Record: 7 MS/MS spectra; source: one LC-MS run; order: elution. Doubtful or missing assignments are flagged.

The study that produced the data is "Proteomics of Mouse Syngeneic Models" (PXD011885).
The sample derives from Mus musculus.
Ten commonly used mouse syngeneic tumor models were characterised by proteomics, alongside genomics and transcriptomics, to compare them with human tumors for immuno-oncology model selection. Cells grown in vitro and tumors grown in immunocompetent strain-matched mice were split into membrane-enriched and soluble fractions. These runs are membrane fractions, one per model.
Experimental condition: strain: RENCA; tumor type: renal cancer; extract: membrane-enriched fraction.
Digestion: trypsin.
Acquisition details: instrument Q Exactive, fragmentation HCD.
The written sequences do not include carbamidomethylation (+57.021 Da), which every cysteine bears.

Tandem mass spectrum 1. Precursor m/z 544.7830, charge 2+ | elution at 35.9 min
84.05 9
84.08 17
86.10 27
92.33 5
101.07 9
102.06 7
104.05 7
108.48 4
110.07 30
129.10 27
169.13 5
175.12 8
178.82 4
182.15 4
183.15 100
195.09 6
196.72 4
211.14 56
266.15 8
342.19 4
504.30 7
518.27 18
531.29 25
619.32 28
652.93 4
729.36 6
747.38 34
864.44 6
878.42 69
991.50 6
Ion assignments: 84.05 (imm. Q-NH3), 86.10 (imm. L/I), 101.07 (imm. Q), 104.05 (imm. M), 175.12 (y(1)), 183.15 (a(2)), 211.14 (b(2)), 342.19 (b(3)), 518.27 (y(5)), 619.32 (y(6)), 729.36 (b(7)), 747.38 (y(7)), 878.42 (y(8)), 991.50 (y(9))
Sequences that fit:
  PIMQTTGNAR, 99%
Calculated monoisotopic mass: 1087.5444 Da
Explained intensity: 70%
Bond coverage: 7 of 9

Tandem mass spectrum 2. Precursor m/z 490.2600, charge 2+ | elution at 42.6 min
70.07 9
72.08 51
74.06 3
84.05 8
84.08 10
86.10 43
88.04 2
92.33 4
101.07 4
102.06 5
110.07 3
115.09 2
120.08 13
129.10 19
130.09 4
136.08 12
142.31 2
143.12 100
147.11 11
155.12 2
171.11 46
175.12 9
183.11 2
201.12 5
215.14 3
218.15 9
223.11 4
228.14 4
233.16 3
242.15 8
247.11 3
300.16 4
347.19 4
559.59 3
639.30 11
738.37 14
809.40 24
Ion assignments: 72.08 (imm. V), 84.05 (imm. E-H2O), 84.08 (imm. K-NH3), 102.06 (imm. E), 129.10 (y(1)-H2O), 130.09 (y(1)-NH3), 136.08 (imm. Y), 143.12 (a(2)), 147.11 (y(1)), 171.11 (b(2)), 201.12 (y(2)-NH3), 218.15 (y(2)), 242.15 (b(3)), 300.16 (internal-AVE), 347.19 (y(3)), 639.30 (y(5)), 738.37 (y(6)), 809.40 (y(7))
Sequences that fit:
  AVAVEYEAK, 99%
Calculated monoisotopic mass: 978.5022 Da
Explained intensity: 75%
Bond coverage: 6 of 8

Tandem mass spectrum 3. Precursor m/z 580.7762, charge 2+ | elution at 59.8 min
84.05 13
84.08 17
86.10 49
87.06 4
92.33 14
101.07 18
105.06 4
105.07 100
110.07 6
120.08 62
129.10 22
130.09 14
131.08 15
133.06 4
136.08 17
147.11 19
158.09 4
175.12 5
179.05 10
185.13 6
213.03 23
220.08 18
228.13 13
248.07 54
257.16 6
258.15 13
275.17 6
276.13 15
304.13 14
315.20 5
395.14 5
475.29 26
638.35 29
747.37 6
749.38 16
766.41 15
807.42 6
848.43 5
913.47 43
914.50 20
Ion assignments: 84.05 (imm. Q-NH3), 84.08 (imm. K-NH3), 86.10 (imm. L/I), 101.07 (imm. Q), 120.08 (imm. F), 129.10 (y(1)-H2O), 130.09 (y(1)-NH3), 136.08 (imm. Y), 147.11 (y(1)), 220.08 (a(2)), 248.07 (b(2)), 257.16 (y(2)-H2O), 258.15 (y(2)-NH3), 275.17 (y(2)), 276.13 (internal-FQ), 395.14 (b(3)), 475.29 (y(4)), 638.35 (y(5)), 749.38 (y(6)-NH3), 766.41 (y(6)), 913.47 (y(7))
Sequences that fit:
  SCFQYSIQK, 99%
Calculated monoisotopic mass: 1159.5332 Da
Explained intensity: 64%
Bond coverage: 6 of 8

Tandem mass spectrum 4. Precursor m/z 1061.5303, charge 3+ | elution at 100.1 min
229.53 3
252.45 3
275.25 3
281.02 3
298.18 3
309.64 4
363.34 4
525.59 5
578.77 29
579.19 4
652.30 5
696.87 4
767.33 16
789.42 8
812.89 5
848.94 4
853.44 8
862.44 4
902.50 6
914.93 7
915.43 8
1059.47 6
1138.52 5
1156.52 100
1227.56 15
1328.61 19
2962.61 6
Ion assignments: 578.77 (y(12) 2+), 789.42 (b(7)), 862.44 (b(17)-H2O 2+), 902.50 (b(8)), 1059.47 (y(11)), 1138.52 (y(12)-H2O), 1156.52 (y(12)), 1227.56 (y(13)), 1328.61 (y(14))
Sequences that fit:
  PAHILQEISGAYSATTTITAPPSGGQQN(deam)GGEK, 55%

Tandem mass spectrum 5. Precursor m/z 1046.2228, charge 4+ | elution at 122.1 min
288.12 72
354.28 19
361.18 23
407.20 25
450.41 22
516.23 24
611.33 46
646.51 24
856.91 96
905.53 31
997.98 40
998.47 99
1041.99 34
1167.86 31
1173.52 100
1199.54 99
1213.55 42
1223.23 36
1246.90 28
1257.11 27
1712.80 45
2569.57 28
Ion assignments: 288.12 (internal-SEA), 361.18 (y(3)), 407.20 (internal-AFTS), 516.23 (b(5)), 611.33 (y(5)), 856.91 (y(15) 2+), 998.47 (y(18) 2+), 1041.99 (y(19) 2+), 1199.54 (y(10)), 1213.55 (y(22) 2+), 1257.11 (y(23) 2+), 1712.80 (y(15))
Sequences that fit:
  EVSEAFTSTGFDCHTSPVFSPAN(deam)PESSIEDCLAHLGER, 30%
  EVSEAFTSTGFDCHTSPVFSPANPESSIEDCLAHLGER via the M+1 peak, 25%
A deamidated peptide is hard to tell from a heavier isotope of the unmodified one.

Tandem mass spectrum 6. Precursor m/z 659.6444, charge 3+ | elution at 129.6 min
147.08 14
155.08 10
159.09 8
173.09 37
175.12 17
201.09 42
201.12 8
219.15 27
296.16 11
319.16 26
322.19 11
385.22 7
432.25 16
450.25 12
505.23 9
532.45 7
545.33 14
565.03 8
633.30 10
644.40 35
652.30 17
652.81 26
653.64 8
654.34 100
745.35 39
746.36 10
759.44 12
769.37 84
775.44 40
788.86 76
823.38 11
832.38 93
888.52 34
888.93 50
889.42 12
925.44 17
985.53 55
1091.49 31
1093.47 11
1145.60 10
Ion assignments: 159.09 (imm. W), 173.09 (a(2)), 175.12 (y(1)), 201.09 (b(2)), 201.12 (internal-LS), 296.16 (b(3)-H2O), 319.16 (y(5)-NH3 2+), 322.19 (y(2)), 450.25 (y(3)), 652.30 (y(11) 2+), 653.64 (prec-H2O 3+), 654.34 (y(5)), 745.35 (y(12) 2+), 769.37 (y(6)), 788.86 (y(13) 2+), 823.38 (y(14)-H2O 2+), 832.38 (y(14) 2+), 888.93 (y(15) 2+), 1091.49 (b(10)-H2O)
Sequences that fit:
  EALSSWLQDGVDGFQFR and a sodium ion in place of a proton (+21.982 Da), position not fixed by the fragments, 90%

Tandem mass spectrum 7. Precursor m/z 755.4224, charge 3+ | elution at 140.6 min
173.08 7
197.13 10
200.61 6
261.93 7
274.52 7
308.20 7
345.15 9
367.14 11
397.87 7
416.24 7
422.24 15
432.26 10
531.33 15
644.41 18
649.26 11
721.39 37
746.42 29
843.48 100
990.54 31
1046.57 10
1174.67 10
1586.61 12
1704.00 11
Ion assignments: 197.13 (internal-PV), 422.24 (y(7) 2+), 746.42 (y(6)), 843.48 (y(7)), 990.54 (y(8)), 1174.67 (b(13))
Sequences that fit:
  GSPPSSGPVVPVLVFPPDLVFR via the M+1 peak, 60%